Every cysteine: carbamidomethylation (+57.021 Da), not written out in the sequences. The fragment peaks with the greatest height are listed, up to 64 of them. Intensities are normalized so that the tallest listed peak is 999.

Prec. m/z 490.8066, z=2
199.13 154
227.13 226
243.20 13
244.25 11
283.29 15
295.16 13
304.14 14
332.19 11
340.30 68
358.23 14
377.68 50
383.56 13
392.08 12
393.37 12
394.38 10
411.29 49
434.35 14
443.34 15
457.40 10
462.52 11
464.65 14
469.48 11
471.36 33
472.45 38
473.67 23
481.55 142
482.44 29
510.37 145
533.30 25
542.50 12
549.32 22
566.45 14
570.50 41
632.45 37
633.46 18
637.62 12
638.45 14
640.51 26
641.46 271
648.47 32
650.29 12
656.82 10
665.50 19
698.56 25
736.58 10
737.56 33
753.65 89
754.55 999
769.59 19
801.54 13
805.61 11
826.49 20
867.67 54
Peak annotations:
- a2, 199.13
- b2, 227.13
- b3, 340.30
- y7^2+, 377.68
- y4, 411.29
- b4, 471.36
- parent-H2O^2+, 481.55
- y5, 510.37
- b5, 570.50
- y6, 641.46
- b6, 698.56
- y7-NH3, 737.56
- y7, 754.55
- b8, 826.49
- y8, 867.67
Suggested sequence: ILLMVQAGK(+8)
Certainty: 0.99
Elemental formula: C38[13C]6H81N9[15N]2O11S
Error: +0.7 ppm
Share of listed intensity explained: 77%
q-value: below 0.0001
Organism: Staphylococcus aureus
Neutral mass: 979.599 Da

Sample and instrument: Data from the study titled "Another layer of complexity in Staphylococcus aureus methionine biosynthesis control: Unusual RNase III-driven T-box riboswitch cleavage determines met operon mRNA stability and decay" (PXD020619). The specimen is from Staphylococcus aureus subsp. aureus str. Newman. Protein digestion was performed with trypsin. Fragmentation type: CID. Fragments were measured at unit resolution, so match them within 0.5 m/z.